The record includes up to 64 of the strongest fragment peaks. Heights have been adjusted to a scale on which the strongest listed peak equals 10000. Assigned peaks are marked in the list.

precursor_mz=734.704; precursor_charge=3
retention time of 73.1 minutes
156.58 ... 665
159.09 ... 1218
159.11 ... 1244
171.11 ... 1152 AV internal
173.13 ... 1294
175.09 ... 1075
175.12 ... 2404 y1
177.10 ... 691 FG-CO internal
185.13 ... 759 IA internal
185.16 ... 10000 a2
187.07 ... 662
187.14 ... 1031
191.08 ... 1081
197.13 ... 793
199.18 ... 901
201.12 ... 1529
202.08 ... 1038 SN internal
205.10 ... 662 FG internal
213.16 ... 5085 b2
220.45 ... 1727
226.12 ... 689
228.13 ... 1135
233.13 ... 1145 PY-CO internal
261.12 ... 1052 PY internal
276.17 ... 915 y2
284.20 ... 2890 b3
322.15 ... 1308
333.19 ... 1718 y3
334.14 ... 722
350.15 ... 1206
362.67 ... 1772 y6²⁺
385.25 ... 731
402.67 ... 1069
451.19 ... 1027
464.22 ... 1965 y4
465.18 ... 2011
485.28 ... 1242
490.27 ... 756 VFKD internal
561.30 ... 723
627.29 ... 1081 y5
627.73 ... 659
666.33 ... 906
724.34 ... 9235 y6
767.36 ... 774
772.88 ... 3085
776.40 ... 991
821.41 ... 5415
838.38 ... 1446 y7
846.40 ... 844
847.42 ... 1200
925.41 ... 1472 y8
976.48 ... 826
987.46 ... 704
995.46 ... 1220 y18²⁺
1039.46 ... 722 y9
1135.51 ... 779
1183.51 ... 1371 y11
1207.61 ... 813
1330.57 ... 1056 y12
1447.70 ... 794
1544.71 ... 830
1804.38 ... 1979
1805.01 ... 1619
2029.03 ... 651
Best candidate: VIAVFKDVFGSNSNPYMGTR
Confidence: 0.99
Close rivals: n/a
PTMs: none | Calculated mass: 2201.0939 Da | Intensity explained: 52% | Bonds covered: 13 of 19 | Protein: Midasin (MDN1, Q9NU22) | Position in protein: 1990-2009 | Taxon: Homo sapiens | Residues the ladder does not order: V1-I2, V4-V8, G10-S11

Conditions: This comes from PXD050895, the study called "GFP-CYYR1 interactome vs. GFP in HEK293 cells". organism=Homo sapiens. Conditions of this sample: strain: HEK293; material: cell lysate; extract: GFP-Trap affinity pull-down. Enzymatic digestion was performed using trypsin. Note that the data were acquired on Q Exactive HF-X with HCD fragmentation.